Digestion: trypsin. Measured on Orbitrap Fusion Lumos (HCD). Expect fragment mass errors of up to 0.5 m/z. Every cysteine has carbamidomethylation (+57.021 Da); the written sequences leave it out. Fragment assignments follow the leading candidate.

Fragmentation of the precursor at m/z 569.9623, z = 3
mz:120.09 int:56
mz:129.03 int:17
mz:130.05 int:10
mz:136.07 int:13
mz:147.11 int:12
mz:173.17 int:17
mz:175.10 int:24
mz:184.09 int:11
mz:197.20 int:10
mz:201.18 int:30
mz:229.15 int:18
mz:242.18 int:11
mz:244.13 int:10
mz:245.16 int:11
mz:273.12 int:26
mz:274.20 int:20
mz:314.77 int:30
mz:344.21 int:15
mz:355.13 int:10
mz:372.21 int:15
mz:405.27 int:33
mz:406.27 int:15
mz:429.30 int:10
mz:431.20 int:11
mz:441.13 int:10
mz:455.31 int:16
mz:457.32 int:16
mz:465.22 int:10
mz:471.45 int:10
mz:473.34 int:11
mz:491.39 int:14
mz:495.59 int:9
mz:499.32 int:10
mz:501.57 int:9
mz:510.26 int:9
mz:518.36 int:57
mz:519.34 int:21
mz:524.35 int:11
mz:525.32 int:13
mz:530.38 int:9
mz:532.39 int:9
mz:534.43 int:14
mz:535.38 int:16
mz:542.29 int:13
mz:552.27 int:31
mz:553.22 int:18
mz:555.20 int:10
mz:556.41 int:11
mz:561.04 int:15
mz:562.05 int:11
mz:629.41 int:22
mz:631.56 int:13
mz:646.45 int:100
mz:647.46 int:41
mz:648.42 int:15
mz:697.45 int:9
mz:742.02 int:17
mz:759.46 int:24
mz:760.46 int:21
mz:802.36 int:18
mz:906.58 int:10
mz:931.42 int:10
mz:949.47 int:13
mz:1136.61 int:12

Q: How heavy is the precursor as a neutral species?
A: 1706.865 Da, which is the difference m/z − 1.00728 multiplied by 3.

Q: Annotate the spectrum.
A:
175.10	y1
274.20	y2
405.27	y3
518.36	y4
646.45	y5
759.46	y6
906.58	y7
1136.61	y9
273.12	b3
372.21	b4
802.36	b8
949.47	b9
355.13	b4-NH3
931.42	b9-H2O
245.16	a3
431.20	a5
344.21	b7^2 or a4
120.09	F immonium
519.34	y4 iso1
647.46	y5 iso1

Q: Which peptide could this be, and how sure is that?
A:
- SGQVSLDDFIQIMVR	99%

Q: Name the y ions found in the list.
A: y1, y2, y3, y4, y5, y6, y7 and y9.

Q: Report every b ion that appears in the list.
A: b3, b4, b8 and b9.